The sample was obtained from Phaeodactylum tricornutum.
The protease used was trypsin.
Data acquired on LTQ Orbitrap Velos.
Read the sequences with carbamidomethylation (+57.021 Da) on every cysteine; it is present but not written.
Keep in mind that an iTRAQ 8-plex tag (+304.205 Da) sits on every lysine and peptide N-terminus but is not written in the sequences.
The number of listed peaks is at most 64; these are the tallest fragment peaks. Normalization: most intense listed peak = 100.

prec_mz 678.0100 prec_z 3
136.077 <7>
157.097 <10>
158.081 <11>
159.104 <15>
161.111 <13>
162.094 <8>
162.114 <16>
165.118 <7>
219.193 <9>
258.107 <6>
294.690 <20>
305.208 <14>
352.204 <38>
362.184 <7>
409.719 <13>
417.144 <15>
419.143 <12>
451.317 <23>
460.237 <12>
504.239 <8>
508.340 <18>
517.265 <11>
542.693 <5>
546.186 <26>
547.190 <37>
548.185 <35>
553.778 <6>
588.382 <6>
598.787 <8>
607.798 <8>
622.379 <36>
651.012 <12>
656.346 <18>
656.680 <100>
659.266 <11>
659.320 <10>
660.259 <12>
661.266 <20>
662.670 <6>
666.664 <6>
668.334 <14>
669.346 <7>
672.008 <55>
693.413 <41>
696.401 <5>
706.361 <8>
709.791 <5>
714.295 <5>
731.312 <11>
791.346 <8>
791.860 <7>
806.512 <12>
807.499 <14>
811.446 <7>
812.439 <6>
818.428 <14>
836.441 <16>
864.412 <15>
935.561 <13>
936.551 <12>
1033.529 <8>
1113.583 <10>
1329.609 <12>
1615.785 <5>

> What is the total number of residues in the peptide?
It contains 12 residues.

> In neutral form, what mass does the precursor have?
Applying (m/z − 1.00728) × 3 yields 2031.008 Da.

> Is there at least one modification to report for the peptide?
Modified: yes (oxidation on M1 and deamidation on N9).

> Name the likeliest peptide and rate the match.
M[Oxidation]AEALYNTN[Deamidated]DHK
Confidence: very high, 98%

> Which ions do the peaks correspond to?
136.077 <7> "immonium Y"
157.097 <10> "unknown"
158.081 <11> "unknown"
159.104 <15> "unknown"
161.111 <13> "unknown"
162.094 <8> "unknown"
162.114 <16> "unknown"
165.118 <7> "unknown"
219.193 <9> "unknown"
258.107 <6> "unknown"
294.690 <20> "y2++"
305.208 <14> "unknown"
352.204 <38> "y3++"
362.184 <7> "unknown"
409.719 <13> "y4++"
417.144 <15> "unknown"
419.143 <12> "unknown"
451.317 <23> "y1"
460.237 <12> "y5++"
504.239 <8> "unknown"
508.340 <18> "unknown"
517.265 <11> "y6++"
542.693 <5> "unknown"
546.186 <26> "unknown"
547.190 <37> "unknown"
548.185 <35> "unknown"
553.778 <6> "unknown"
588.382 <6> "y2"
598.787 <8> "y7++"
607.798 <8> "unknown"
622.379 <36> "unknown"
651.012 <12> "unknown"
656.346 <18> "unknown"
656.680 <100> "p-CH4SO+++"
659.266 <11> "unknown"
659.320 <10> "unknown"
660.259 <12> "unknown"
661.266 <20> "unknown"
662.670 <6> "unknown"
666.664 <6> "unknown"
668.334 <14> "unknown"
669.346 <7> "unknown"
672.008 <55> "p-H2O+++"
693.413 <41> "unknown"
696.401 <5> "unknown"
706.361 <8> "unknown"
709.791 <5> "unknown"
714.295 <5> "unknown"
731.312 <11> "unknown"
791.346 <8> "b11++"
791.860 <7> "unknown"
806.512 <12> "unknown"
807.499 <14> "unknown"
811.446 <7> "unknown"
812.439 <6> "unknown"
818.428 <14> "y4"
836.441 <16> "b5"
864.412 <15> "unknown"
935.561 <13> "unknown"
936.551 <12> "unknown"
1033.529 <8> "y6"
1113.583 <10> "unknown"
1329.609 <12> "b9"
1615.785 <5> "unknown"

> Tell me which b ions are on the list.
b5, b9 and b11.

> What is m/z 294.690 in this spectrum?
For m/z 294.690, the assignment is y2++: the last 2 residues (HK), charge 2+.

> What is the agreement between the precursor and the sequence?
With a calculated m/z of 678.0137, the error comes to -5.5 ppm.

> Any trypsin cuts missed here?
No missed cleavages.